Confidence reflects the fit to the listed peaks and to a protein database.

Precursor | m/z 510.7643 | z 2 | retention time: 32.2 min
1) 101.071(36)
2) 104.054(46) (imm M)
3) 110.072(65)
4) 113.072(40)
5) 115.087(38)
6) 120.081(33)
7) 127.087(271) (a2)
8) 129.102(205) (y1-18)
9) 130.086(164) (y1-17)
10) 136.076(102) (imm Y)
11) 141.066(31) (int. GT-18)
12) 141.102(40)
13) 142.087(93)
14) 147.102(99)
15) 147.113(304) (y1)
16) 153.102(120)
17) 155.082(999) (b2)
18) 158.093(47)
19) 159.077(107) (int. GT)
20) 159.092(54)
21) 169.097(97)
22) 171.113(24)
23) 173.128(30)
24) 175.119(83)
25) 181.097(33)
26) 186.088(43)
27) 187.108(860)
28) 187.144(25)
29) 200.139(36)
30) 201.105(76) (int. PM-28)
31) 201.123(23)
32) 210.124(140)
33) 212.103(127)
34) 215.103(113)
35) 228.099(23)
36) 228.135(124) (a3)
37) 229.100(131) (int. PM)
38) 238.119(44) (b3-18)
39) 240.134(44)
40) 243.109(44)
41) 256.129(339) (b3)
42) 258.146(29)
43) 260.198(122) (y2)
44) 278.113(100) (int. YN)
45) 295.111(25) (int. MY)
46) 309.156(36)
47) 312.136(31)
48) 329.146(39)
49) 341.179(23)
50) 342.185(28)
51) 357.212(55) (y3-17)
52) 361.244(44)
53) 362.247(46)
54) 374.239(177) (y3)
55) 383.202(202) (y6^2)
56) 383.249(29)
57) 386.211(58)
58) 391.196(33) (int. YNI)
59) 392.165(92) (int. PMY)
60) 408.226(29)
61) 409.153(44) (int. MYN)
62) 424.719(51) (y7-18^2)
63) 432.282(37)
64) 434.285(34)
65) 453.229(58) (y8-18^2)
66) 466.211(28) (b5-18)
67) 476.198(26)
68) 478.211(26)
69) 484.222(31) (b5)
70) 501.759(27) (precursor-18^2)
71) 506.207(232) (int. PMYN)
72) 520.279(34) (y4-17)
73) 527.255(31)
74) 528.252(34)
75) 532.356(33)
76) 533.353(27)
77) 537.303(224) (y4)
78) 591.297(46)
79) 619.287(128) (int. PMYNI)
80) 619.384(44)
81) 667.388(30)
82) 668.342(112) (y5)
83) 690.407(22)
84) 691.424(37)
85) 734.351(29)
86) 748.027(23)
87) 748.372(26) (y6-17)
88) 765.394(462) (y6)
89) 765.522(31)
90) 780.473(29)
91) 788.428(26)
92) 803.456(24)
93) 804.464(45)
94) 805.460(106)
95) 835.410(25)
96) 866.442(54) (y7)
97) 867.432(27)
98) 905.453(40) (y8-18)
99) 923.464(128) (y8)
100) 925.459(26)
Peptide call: PGTPMYNIK, probability 0.99
Modifications: none; Formula: C46H73N11O13S; Calculated monoisotopic mass: 1019.5110 Da; Error: +3.0 ppm; Matched intensity: 60%; Cleavages seen: 8 of 8; Organism: Chlamydomonas reinhardtii; Measured neutral mass: 1019.514 Da

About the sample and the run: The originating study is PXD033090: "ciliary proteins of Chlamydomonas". Sample organism: Chlamydomonas reinhardtii. Conditions of this sample: strain: 21gr (CC-1690, mt+); genotype: wild type; material: cilia. The digesting enzyme was trypsin. Instrument: Q Exactive HF, HCD.